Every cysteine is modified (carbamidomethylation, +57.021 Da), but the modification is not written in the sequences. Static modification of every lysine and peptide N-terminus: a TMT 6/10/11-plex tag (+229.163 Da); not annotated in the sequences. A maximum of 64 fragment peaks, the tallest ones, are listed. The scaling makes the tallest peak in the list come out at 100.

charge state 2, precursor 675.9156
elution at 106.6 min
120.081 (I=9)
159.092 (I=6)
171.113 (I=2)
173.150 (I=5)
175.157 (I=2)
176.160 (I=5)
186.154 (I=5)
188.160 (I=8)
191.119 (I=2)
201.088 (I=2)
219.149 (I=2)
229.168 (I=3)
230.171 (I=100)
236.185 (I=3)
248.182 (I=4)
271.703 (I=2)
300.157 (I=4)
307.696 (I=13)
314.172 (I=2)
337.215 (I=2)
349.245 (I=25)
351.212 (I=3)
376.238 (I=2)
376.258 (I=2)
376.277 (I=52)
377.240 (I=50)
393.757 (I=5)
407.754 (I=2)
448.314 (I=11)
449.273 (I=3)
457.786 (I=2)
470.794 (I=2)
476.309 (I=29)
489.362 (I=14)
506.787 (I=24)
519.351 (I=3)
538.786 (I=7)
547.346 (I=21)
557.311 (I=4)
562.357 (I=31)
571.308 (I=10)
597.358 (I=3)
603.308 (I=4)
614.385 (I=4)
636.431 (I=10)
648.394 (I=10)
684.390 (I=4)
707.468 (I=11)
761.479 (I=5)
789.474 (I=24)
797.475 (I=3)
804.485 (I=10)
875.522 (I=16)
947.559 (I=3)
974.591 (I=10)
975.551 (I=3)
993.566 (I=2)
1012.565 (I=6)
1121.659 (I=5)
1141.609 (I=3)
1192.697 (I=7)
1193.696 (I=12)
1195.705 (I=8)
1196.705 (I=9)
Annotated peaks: F immonium = 120.081, W immonium = 159.092, internal VA = 171.113, internal AE = 201.088, tag ion = 230.171, internal VAE = 300.157, internal AEL = 314.172, a1 = 349.245, y1 = 376.277, b1 = 377.240, a2 = 448.314, b2 = 476.309, a3 = 519.351, b3 = 547.346, y2 = 562.357, a5 = 761.479, b5 = 789.474, y4 = 804.485, y5 = 875.522, a6 = 947.559, y6 = 974.591, b6 = 975.551
Putative IDs:
1. FVAELWK (0.99)
Mods: only the fixed ones; Elemental formula: C61[13C]8H105N11[15N]2O14; Calculated monoisotopic mass: 1349.8113 Da; Error: +4.0 ppm; Share of listed intensity explained: 64%; Bonds covered: 5 of 6; Source protein: Myosin-10 (Myh10, Q61879); Taxon: Mus musculus; Precursor neutral mass: 1349.817 Da; Order not fixed by the main ion series: E4-L5

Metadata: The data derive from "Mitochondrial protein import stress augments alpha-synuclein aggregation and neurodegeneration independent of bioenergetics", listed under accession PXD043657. Species of origin: Mus musculus. Sample conditions: material: spinal cord, Triton X-100 insoluble fraction; extract: 0.5% Triton X-100 insoluble fraction. The proteins had been digested by trypsin. Note that the instrument was Orbitrap Fusion Lumos.